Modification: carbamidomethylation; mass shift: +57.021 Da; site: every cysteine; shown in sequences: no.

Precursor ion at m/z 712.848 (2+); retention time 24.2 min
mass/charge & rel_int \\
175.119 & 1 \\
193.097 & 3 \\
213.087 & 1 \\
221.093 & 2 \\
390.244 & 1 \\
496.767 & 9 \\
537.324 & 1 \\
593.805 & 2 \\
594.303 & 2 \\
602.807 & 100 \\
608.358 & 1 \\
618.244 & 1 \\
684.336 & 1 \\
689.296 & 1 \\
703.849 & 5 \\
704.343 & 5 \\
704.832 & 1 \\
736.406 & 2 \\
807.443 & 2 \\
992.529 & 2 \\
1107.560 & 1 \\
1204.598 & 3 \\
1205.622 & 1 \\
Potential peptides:
1) GYPDGGAAQAFSKR - almost certain, 99%
Modifications: none
Chemical formula: C62H93N19O20
Calculated monoisotopic mass: 1423.6844 Da
Share of listed intensity explained: 98%
Neutral mass: 1423.681 Da
Assigned peaks: 175.119: y1 | 193.097: a2 | 213.087: internal PD | 221.093: b2 | 390.244: y3 | 496.767: y10^2+ | 537.324: y4 | 593.805: y12-H2O^2+ | 594.303: y12-NH3^2+ | 602.807: y12^2+ | 608.358: y5 | 618.244: b7 | 684.336: y13^2+ | 689.296: b8 | 703.849: prec-H2O^2+ | 704.343: prec-NH3^2+ | 736.406: y6 | 807.443: y7 | 992.529: y10 | 1107.560: y11 | 1204.598: y12

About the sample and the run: Sample conditions: run type: standard. Fragmentation | HCD. Source: synthetic peptides.